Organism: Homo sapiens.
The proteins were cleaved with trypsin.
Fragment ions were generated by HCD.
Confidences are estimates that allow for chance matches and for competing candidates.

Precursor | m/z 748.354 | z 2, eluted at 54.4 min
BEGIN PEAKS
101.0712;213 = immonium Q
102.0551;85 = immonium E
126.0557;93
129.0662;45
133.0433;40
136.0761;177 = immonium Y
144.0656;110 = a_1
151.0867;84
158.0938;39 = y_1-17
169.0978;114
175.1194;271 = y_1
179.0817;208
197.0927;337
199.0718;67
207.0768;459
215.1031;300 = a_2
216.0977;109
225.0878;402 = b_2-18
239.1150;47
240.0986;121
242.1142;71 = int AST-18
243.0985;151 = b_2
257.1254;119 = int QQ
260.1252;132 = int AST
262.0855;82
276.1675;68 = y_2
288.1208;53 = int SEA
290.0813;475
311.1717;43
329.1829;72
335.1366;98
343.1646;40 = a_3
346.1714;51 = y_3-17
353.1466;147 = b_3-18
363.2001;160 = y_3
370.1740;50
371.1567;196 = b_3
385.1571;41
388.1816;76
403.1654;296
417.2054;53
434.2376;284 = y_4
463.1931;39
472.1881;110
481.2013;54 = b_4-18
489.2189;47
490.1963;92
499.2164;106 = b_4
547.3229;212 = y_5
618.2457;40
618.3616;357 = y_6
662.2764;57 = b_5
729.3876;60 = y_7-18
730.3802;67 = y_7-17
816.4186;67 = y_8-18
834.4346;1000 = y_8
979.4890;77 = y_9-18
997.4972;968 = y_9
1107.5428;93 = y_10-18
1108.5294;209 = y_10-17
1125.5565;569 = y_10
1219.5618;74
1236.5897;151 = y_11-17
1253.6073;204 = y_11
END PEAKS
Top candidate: [Acetyl]-EAQQYSEALASTR, 99%
Mods: acetylation on the N-terminus; Molecular formula: C62H98N18O25; Matched intensity: 68%; Protein match: Golgi-associated plant pathogenesis-related protein 1 (GLIPR2, Q9H4G4)